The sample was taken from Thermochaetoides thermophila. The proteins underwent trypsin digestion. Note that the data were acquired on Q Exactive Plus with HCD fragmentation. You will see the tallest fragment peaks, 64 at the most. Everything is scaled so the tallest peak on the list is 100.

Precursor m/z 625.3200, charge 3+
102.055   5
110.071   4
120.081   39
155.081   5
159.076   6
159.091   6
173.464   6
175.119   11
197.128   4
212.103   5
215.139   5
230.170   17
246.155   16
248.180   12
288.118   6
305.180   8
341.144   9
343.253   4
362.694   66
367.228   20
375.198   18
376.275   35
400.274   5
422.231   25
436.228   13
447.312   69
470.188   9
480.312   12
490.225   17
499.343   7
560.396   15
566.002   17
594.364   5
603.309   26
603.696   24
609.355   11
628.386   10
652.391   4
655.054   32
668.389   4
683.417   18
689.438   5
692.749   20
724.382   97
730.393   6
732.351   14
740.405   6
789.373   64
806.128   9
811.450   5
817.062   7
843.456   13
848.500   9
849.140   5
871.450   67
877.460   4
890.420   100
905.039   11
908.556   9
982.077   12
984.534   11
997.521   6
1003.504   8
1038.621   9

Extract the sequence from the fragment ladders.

With a charge of 3+, the precursor at m/z 625.3200 amounts to 1872.938 Da as a neutral molecule.

y ladder, read from the C-terminal end, beginning with water plus a proton (19.018):
y1 175.119: +156.101 = R
y2 246.155: +71.036 = A
y3 375.198: +129.043 = E
y4 490.225: +115.027 = D
y5 603.309: +113.084 = L/I
y6 732.351: +129.042 = E
y7 789.373: +57.022 = G
y8 890.420: +101.047 = T
y9 1003.504: +113.084 = L/I
The gap from the last y ion to the whole peptide (MH+) is 870.44, which corresponds to a stretch of undetermined residues

b series, read from the N-terminus, beginning at a proton (1.007):
b1 367.228: +366.221 = H with the terminal +229.16
b2 480.312: +113.084 = L/I
b3 609.355: +129.043 = E
b4 724.382: +115.027 = D
b5 871.450: +147.068 = F
b6 984.534: +113.084 = L/I

Calculated mass 1872.942 Da; matched peptide [TMT6plex]-HIEDFITGEIDEAR. The masses do not tell L from I, so that choice is not read from the ladders.

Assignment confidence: 0.99
Fragment ions:
102.055 → E immonium
110.071 → H immonium
120.081 → F immonium
159.076 → internal-TG
175.119 → y1
197.128 → internal-IT-H2O
215.139 → internal-IT
230.170 → tag ion
246.155 → y2
288.118 → internal-TGE
305.180 → b3(2+)
362.694 → b4(2+)
367.228 → b1
375.198 → y3
436.228 → b5(2+)
480.312 → b2
490.225 → y4
603.309 → y5
609.355 → b3
724.382 → b4
732.351 → y6
789.373 → y7
843.456 → a5
871.450 → b5
890.420 → y8
984.534 → b6
1003.504 → y9